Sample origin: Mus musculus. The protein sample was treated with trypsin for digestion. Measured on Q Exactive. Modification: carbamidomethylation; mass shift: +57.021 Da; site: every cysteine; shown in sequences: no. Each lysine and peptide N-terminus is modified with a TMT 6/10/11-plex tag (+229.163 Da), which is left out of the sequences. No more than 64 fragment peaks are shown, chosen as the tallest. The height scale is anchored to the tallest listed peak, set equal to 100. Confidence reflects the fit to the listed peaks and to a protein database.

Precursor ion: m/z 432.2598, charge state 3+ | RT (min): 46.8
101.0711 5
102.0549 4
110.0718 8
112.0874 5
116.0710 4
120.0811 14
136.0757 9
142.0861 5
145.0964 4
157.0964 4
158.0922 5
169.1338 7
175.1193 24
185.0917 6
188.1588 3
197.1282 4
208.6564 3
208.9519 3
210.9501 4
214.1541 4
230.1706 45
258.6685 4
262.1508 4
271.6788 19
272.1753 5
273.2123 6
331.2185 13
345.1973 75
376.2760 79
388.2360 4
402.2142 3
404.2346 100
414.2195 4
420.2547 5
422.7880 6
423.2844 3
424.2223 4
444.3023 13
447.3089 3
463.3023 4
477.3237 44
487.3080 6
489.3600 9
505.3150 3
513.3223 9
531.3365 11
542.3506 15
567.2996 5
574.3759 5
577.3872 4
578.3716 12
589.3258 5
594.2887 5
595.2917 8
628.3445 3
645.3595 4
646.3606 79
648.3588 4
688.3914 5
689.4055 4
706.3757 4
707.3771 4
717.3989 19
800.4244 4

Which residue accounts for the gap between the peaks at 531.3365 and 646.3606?
A gap of 115.0241 fits aspartate (D), residue mass 115.0269.

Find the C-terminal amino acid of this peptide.
Lysine [K].

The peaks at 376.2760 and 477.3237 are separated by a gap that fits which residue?
The spacing of 101.0477 matches threonine (T), whose residue mass is 101.0477.

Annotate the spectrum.
mz,ion
376.28,y1+
477.32,y2+
578.37,y3+
331.22,b1+
444.30,b2+
531.34,b3+
646.36,b4+
717.40,b5+
513.32,b3-H2O+
628.34,b4-H2O+
689.41,a5+
230.17,intact tag

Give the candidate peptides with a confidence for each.
TLSDATTK [very high, 99%]

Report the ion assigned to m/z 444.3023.
Ion: b2+. m/z: 444.3023. Corresponds to the first 2 residues (TL), charge 1+.